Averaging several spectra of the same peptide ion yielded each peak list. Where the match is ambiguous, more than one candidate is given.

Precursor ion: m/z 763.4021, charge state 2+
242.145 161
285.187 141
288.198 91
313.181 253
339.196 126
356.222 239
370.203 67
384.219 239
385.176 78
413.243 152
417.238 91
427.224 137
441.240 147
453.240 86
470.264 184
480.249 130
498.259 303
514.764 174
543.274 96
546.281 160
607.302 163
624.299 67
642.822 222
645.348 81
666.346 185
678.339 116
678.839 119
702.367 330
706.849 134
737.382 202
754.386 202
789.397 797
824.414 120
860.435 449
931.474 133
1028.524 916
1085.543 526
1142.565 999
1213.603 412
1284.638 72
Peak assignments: y2 +LR at 288.198, y3 +E at 417.238, y4 +E at 546.281, y5 +V at 645.348, y6 +G at 702.367, y7 +S at 789.397, y8 +A at 860.435, y9 +A at 931.474, y10 +P at 1028.524, y10 2+ at 514.764, y11 +G at 1085.543, y11 2+ at 543.274, y12 +G at 1142.565, y13 +A at 1213.603, y13 2+ at 607.302, y14 +A at 1284.638, y14 2+ at 642.822, y15 2+ +A at 678.339, y16 2+ +G at 706.849, b3 +LGA at 242.145, b4 +A at 313.181, b5 +A at 384.219, b6 +G at 441.240, b7 +G at 498.259, b9 +PA at 666.346, b10 +A at 737.382, b11 +S at 824.414, b7-H2O at 480.249, a4 at 285.187, a5 at 356.222, a6 at 413.243, a7 at 470.264, precursor-H2O 2+ at 754.386, y15 2+ isotope at 678.839
Top hit: LGAAAGGPAASGVEELR
Probability: 0.99
Other contenders: -
Elemental formula: C64H108N20O23 | Theoretical neutral mass: 1524.7896 Da | Matched intensity: 94%

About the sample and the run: The origin of the sample is Zea mays. Fragmentation | CID.